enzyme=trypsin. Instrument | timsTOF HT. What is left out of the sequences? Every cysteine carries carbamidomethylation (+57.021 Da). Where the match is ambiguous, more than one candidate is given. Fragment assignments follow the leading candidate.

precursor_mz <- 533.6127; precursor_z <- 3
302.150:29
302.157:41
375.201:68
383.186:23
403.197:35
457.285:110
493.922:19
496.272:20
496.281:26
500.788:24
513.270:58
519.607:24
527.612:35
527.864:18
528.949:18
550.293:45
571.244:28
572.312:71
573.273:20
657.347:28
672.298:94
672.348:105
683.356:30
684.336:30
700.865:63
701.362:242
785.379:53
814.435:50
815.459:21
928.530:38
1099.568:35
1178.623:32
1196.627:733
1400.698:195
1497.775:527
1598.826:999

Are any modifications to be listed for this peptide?
No, nothing to report.

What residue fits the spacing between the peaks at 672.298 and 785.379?
Spacing 113.081 -> leucine or isoleucine (L/I), residue mass 113.084.

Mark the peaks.
302.150 -> internal-PGF, 375.201 -> a4, 403.197 -> b4, 457.285 -> y4, 496.272 -> internal-PGDLI, 513.270 -> y9-NH3++, 527.612 -> p-H2O+++, 550.293 -> y10++, 572.312 -> y5, 672.298 -> b7, 672.348 -> y12++, 683.356 -> y6-H2O, 684.336 -> y6-NH3, 700.865 -> y13++, 701.362 -> y6, 785.379 -> b8, 814.435 -> y7, 1099.568 -> y10, 1178.623 -> y11-H2O, 1196.627 -> y11, 1400.698 -> y13, 1497.775 -> y14

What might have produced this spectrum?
{"TPGFPGDLIEDGPKR": "confident, 99%"}

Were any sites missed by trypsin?
1, C-terminal to K14.

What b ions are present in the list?
b4, b7 and b8.

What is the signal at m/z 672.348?
Ion y12++ is the peak at m/z 672.348: the last 12 residues (FPGDLIEDGPKR), charge 2+.

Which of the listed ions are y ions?
y4, y5, y6, y7, y10, y11, y12, y13 and y14.